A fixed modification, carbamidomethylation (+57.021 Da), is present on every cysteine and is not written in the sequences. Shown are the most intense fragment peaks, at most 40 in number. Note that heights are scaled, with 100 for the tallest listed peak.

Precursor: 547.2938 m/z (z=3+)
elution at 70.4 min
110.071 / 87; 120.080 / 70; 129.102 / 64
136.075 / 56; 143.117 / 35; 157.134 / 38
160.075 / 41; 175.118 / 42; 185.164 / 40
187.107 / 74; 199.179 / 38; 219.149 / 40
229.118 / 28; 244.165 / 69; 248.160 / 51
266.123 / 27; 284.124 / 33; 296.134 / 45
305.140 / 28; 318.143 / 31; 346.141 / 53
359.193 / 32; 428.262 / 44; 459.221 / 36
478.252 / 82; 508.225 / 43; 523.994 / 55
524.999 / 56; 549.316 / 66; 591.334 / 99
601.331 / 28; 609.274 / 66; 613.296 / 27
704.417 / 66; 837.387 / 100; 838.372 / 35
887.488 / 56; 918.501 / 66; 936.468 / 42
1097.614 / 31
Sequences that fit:
1. HQNQTLDVILTETK - very strong, 99%
Monoisotopic mass: 1638.8577 Da; Explained intensity: 44%; Cleavages seen: 9 of 13; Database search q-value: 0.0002; Order not shown by the fragments: H1-Q2, N3-Q4, T11-E12, T13-K14
Fragment assignments:
H immonium 110.071
y1-H2O 129.102
int LD 229.118
y2 248.160
b2 266.123
b5-H2O 2+ 296.134
b5 2+ 305.140
y3-H2O 359.193
y4 478.252
b4 508.225
y5 591.334
b5 609.274
y6 704.417
b7 837.387
y8 918.501

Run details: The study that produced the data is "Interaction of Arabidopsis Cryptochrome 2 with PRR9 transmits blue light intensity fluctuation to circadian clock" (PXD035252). The sample derives from Arabidopsis thaliana. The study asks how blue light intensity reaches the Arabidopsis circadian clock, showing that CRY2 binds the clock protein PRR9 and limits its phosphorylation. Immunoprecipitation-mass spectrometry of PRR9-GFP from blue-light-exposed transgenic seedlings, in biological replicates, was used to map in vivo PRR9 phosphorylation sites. Experimental condition: genotype: PRR9:PRR9-GFP transgenic; material: seedlings; treatment: blue light 40 µmol m-2 s-1; time: 5 h blue light from ZT0 (ZT5); medium: MS medium with 3% sucrose; extract: GFP-Trap immunoprecipitation of PRR9-GFP, on-bead trypsin digest. Digest: trypsin. The measurements used Orbitrap Fusion Lumos as the mass spectrometer and HCD for fragmentation.